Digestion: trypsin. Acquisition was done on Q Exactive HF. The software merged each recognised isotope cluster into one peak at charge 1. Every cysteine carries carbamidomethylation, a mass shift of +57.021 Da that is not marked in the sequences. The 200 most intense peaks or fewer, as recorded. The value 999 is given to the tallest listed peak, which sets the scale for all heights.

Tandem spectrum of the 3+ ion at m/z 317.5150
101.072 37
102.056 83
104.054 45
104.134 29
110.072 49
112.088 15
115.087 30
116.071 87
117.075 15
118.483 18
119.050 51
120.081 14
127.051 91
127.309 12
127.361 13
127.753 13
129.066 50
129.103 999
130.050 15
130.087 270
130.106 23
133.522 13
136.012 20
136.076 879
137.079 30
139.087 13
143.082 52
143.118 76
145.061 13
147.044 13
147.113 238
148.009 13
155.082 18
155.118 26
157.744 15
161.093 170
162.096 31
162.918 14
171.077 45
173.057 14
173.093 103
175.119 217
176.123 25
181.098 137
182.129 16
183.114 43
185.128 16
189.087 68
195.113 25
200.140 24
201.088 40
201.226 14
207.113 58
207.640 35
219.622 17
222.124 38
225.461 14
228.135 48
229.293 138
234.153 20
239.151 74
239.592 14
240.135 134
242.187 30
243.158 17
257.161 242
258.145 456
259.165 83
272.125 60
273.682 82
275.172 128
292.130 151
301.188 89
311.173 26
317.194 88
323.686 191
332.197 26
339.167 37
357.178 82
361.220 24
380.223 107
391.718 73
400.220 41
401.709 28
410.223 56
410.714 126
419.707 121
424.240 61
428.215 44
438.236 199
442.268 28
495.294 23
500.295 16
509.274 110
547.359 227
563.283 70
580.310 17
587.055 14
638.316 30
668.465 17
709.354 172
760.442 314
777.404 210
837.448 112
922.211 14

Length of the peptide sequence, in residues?
It contains 8 residues.

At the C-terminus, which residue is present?
Lysine (K).

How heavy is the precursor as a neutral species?
M = (m/z − 1.00728) × 3 = 949.523 Da.

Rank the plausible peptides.
- LKAEAYQK [0.99]

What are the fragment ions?
147.113 [y1], 275.172 [y2], 438.236 [y3], 219.622 [y3++], 509.274 [y4], 638.316 [y5], 709.354 [y6], 837.448 [y7], 242.187 [b2], 442.268 [b4], 129.103 [y1-H2O], 130.087 [y1-NH3], 257.161 [y2-H2O], 258.145 [y2-NH3], 410.223 [y7-H2O++], 410.714 [y7-NH3++], 495.294 [b5-H2O], 272.125 [int AEA], 400.220 [int KAEA], 101.072 [Q immonium], 102.056 [E immonium], 136.076 [Y immonium], 130.106 [y1-H2O isotope], 137.079 [Y immonium isotope]

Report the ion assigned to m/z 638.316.
At m/z 638.316 the ion is y5, which denotes the last 5 residues (EAYQK), charge 1+.

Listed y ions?
y1, y2, y3, y4, y5, y6 and y7.